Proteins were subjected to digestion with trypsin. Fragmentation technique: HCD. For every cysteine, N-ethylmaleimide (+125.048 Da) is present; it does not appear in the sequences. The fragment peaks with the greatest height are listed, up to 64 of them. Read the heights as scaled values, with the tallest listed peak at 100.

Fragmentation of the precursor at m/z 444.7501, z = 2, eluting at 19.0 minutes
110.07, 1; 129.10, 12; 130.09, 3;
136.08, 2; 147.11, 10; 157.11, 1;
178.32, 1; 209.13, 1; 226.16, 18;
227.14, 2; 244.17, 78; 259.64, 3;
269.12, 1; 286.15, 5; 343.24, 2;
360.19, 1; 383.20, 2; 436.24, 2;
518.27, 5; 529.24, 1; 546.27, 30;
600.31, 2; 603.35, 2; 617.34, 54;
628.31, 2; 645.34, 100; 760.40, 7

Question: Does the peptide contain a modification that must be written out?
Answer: No, none.

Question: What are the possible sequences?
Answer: REPYVPK (almost certain, 99%)

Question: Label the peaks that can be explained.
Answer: 129.10 (y1-H2O); 130.09 (y1-NH3); 136.08 (Imm-Y); 147.11 (y1); 226.16 (y2-H2O); 227.14 (y2-NH3); 244.17 (y2); 269.12 (b2-NH3); 286.15 (b2); 343.24 (y3); 360.19 (int(PYV)); 383.20 (b3); 436.24 (precursor-NH3++); 518.27 (a4); 529.24 (b4-NH3); 546.27 (b4); 603.35 (y5); 617.34 (a5); 628.31 (b5-NH3); 645.34 (b5)

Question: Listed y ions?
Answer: y1, y2, y3 and y5.

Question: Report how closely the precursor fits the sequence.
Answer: -1.0 ppm, based on a calculated m/z of 444.7505.